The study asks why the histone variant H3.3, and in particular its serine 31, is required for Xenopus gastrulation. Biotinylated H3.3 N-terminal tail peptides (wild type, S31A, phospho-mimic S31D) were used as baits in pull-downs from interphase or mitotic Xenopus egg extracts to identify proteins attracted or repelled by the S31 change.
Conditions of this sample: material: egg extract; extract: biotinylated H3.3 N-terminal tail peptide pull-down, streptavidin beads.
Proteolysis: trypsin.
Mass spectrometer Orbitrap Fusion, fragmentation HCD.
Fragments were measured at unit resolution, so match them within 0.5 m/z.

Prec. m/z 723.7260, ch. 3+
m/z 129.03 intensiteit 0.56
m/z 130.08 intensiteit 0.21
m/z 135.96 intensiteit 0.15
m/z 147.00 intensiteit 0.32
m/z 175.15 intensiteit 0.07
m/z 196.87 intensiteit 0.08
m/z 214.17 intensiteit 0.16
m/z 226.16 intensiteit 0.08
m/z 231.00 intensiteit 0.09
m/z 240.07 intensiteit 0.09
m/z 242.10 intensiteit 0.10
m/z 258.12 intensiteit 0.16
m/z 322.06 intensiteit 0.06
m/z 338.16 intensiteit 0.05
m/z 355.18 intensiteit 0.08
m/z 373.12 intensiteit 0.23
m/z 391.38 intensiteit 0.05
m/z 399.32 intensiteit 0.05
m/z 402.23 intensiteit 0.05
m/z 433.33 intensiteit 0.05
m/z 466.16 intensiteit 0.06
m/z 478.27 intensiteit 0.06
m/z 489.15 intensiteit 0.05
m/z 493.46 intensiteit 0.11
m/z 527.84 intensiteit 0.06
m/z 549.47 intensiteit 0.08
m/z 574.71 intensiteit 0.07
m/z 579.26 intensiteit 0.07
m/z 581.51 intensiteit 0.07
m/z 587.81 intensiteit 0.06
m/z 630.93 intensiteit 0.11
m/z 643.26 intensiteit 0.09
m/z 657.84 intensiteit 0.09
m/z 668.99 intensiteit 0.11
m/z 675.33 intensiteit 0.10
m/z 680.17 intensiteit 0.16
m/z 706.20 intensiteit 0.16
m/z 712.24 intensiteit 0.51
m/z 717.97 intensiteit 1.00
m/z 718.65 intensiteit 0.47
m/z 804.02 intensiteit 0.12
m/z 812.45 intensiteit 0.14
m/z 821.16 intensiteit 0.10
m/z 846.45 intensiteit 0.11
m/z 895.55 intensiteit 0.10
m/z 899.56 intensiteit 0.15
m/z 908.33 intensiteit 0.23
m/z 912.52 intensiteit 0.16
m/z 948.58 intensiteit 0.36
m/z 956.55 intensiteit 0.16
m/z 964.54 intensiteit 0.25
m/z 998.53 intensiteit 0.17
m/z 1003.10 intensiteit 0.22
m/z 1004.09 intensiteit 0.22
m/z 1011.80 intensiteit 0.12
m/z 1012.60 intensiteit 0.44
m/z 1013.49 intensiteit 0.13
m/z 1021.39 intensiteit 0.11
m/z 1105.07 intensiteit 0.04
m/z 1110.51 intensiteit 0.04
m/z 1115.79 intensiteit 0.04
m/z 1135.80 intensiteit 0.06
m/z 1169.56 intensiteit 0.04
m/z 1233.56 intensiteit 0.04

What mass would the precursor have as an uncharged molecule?
Multiplying (m/z − 1.00728) by 3 gives a neutral mass of 2168.156 Da.

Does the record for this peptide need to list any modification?
No, none to report.

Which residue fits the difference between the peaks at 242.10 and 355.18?
The spacing of 113.08 matches leucine or isoleucine (L/I), whose residue mass is 113.08.

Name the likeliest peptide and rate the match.
1. QLLEELERQRQAELSAQK (99%)

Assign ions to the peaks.
y1-H2O at 129.03, y1 at 147.00, a2 at 214.17, b2 at 242.10, y2-NH3 at 258.12, b3 at 355.18, y4 at 433.33, b4-H2O at 466.16, y11++ at 657.84, y6 at 675.33, b11++ at 712.24, precursor-H2O+++ at 717.97, b13++ at 812.45, y15++ at 908.33, b15++ at 912.52, y16++ at 964.54, b17-H2O++ at 1003.10, y17++ at 1021.39